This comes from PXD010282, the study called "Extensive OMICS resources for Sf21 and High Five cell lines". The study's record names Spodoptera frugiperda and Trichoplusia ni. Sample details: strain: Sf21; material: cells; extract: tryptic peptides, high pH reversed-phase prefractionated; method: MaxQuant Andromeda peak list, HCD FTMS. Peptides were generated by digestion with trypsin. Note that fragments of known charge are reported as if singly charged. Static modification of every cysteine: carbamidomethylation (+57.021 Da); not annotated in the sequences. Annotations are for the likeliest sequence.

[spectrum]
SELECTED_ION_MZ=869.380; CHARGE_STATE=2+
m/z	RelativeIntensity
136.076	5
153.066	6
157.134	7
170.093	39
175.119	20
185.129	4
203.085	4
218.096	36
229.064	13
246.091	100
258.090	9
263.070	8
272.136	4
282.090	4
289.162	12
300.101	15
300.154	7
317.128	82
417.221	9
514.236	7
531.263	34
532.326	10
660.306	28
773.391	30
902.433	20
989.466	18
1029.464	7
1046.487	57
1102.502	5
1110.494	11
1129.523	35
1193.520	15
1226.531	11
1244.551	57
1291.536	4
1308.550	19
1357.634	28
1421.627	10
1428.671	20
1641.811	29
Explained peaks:
| m/z | ion |
|---|---|
| 175.119 | y1 |
| 289.162 | y2 |
| 417.221 | y3 |
| 531.263 | y4 |
| 660.306 | y5 |
| 773.391 | y6 |
| 902.433 | y7 |
| 989.466 | y8 |
| 1046.487 | y9 |
| 1193.520 | y10 |
| 1308.550 | y11 |
| 1421.627 | y12 |
| 246.091 | b2 |
| 317.128 | b3 |
| 272.136 | y2-NH3 |
| 514.236 | y4-NH3 |
| 1029.464 | y9-NH3 |
| 1129.523 | y10-CH4SO |
| 1244.551 | y11-CH4SO |
| 1357.634 | y12-CH4SO |
| 1428.671 | y13-CH4SO |
| 229.064 | b2-NH3 |
| 300.101 | b3-NH3 |
| 218.096 | a2 |
| 157.134 | internal AL-CO |
| 185.129 | internal AL |
| 203.085 | internal MA |
| 263.070 | internal DM[+15.9949] |
| 300.154 | internal ALD |
Proposed peptides: {"NMALDM[+15.9949]GSELENQNR": 0.99}
Modifications: oxidation on M6; Elemental formula: C67H112N22O28S2; Backbone bonds with an ion: 13 of 14; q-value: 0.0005; Stretches of unproven order: N1-M2